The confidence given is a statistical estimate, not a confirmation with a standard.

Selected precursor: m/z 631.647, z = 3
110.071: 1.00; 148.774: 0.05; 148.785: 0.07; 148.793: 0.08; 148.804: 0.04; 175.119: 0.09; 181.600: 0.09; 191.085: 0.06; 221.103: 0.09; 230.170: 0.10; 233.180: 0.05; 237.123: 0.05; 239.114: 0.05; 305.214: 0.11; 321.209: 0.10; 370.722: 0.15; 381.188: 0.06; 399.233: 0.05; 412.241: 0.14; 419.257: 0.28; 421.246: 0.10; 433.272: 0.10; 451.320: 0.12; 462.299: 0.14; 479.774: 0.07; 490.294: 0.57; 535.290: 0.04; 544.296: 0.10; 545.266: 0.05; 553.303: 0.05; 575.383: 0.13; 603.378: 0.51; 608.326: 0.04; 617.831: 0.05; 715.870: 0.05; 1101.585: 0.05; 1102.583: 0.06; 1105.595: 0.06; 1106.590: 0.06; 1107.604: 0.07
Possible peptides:
1) [TMTpro]-NAIHTYTQAGSHM[Oxidation]AA 0.45
Peak labels:
110.071 → immonium H
221.103 → internal HT-H2O
239.114 → internal HT
305.214 → whole tag
370.722 → b4++
381.188 → y4-CH4SO
412.241 → b5-H2O++
419.257 → b1
421.246 → b5++
462.299 → a2
490.294 → b2
544.296 → b7-H2O++
553.303 → b7++
575.383 → a3
603.378 → b3
608.326 → b8-H2O++
715.870 → b11-H2O++
1105.595 → b7
1106.590 → b7 isotope

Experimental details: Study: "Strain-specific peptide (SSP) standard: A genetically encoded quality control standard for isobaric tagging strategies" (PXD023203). Species sampled: Mus musculus. Experimental condition: material: liver; mixed channels: liver from 8 mouse strains (129S1/SvImJ, A/J, C57BL/6J, CAST/EiJ, NOD/ShiLtJ, NZO/HlLtJ, PWK/PhJ, WSB/EiJ). Digestion enzyme: trypsin. How were the spectra acquired? On Orbitrap Eclipse, using HCD.